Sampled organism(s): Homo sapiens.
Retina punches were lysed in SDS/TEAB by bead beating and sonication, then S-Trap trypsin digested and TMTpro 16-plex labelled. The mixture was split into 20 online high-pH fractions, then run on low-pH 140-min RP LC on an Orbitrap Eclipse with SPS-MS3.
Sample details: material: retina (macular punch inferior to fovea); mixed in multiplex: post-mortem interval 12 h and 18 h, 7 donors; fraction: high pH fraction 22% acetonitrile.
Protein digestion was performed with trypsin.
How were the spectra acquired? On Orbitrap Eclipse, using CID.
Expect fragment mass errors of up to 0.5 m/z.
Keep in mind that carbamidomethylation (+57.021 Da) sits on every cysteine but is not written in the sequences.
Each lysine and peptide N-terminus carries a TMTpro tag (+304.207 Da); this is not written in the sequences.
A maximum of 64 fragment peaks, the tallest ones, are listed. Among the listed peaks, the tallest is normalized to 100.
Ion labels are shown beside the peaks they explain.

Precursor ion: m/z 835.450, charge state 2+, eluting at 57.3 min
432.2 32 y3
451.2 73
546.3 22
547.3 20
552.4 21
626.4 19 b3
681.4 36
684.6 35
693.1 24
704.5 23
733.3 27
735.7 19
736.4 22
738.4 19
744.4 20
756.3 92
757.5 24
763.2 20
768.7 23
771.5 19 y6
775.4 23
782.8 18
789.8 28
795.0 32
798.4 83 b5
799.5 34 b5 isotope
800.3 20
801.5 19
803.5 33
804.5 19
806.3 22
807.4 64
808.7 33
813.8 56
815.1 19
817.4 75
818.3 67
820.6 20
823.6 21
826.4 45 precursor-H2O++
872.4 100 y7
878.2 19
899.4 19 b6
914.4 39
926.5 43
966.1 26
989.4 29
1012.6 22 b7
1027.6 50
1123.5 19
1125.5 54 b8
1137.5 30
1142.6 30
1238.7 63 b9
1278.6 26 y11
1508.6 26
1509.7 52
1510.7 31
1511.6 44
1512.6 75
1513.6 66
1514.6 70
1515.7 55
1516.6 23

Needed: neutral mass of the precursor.
1668.885 Da = 2 × (m/z − 1.00728).

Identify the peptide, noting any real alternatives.
SAYGDTIIIPCR (prob. 0.99)